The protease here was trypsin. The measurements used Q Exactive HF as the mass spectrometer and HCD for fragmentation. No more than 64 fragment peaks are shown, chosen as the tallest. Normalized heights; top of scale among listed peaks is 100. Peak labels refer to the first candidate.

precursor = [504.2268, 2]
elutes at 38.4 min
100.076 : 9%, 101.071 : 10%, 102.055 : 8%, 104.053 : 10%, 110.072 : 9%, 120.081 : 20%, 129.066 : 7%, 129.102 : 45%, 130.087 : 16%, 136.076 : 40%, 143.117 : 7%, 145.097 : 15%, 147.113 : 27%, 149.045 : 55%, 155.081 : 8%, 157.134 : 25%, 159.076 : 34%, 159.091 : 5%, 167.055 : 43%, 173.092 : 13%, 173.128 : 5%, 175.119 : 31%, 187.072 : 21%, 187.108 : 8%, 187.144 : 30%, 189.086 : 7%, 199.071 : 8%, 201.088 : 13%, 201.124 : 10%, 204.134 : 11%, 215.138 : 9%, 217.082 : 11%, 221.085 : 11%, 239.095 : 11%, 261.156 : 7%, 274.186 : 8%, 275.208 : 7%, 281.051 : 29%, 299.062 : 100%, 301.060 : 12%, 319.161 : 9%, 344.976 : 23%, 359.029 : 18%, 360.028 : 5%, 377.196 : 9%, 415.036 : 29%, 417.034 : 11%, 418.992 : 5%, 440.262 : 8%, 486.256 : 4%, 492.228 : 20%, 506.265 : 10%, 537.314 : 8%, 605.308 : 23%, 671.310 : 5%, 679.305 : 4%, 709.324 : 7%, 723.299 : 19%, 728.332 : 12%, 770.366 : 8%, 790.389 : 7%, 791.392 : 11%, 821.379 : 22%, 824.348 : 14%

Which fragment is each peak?
102.055 [Imm-E], 104.053 [Imm-M], 159.076 [a2], 175.119 [y1], 187.072 [b2], 377.196 [y3], 492.228 [y4], 605.308 [y5], 821.379 [y7]

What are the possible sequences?
DASEIDMAR
Chance of being right: 0.99

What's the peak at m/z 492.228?
The ion observed at m/z 492.228 is y4. It represents the last 4 residues (DMAR), charge 1+.

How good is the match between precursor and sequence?
Since the calculated m/z is 504.2268, the error works out to +0.1 ppm.

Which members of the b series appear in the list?
b2.